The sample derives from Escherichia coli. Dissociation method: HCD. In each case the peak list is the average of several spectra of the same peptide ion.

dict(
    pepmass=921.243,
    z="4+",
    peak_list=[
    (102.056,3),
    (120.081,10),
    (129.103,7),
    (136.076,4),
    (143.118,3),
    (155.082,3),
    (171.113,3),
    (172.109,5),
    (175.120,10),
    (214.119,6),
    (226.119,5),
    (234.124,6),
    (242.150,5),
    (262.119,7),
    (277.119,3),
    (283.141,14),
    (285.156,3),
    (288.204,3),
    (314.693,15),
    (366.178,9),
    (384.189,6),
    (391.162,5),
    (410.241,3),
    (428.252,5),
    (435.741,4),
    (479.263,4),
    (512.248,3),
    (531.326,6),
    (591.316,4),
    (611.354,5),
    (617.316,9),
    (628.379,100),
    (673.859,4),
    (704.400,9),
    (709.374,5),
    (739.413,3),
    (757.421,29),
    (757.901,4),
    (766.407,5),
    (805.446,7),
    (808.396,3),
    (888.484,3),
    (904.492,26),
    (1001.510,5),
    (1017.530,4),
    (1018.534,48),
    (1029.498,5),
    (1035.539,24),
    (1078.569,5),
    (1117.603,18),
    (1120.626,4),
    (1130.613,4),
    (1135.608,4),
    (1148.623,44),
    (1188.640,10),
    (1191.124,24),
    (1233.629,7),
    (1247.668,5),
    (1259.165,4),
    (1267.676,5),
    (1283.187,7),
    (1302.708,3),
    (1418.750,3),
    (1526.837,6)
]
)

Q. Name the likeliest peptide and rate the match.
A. {"KLADYLTTELPGQTIISSHSPQIAVNFEPGSVIR": 0.99}

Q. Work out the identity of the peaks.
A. {"175.120": "y1", "288.204": "y2", "531.326": "y5", "628.379": "y6", "314.693": "y6^2", "757.421": "y7", "904.492": "y8", "1018.534": "y9", "1117.603": "y10", "1188.640": "y11", "1526.837": "y14", "1267.676": "y24^2", "428.252": "b4", "591.316": "b5", "704.400": "b6", "805.446": "b7", "1035.539": "b9", "1148.623": "b10", "1302.708": "b12", "766.407": "b14^2", "1078.569": "b20^2", "1191.124": "b22^2", "1247.668": "b23^2", "1283.187": "b24^2", "611.354": "y6-NH3", "739.413": "y7-H2O", "1001.510": "y9-NH3", "1259.165": "y24-NH3^2", "410.241": "b4-H2O", "888.484": "b8-H2O", "1017.530": "b9-H2O", "1130.613": "b10-H2O", "1120.626": "a10", "143.118": "int. AV-CO", "155.082": "int. PG", "171.113": "int. AV", "214.119": "int. VN", "226.119": "int. PQ", "234.124": "int. NF-CO", "242.150": "int. QI", "262.119": "int. NF", "277.119": "int. FE", "283.141": "int. PGQ", "285.156": "int. AVN", "384.189": "int. PGQT", "391.162": "int. NFE", "102.056": "imm. E", "120.081": "imm. F", "136.076": "imm. Y"}

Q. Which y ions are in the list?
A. y1, y2, y5, y6, y7, y8, y9, y10, y11, y14 and y24.

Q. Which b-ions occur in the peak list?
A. b4, b5, b6, b7, b9, b10, b12, b14, b20, b22, b23 and b24.

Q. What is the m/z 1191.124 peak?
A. Peak m/z 1191.124 -> b22^2: the first 22 residues (KLADYLTTELPGQTIISSHSPQ), charge 2+.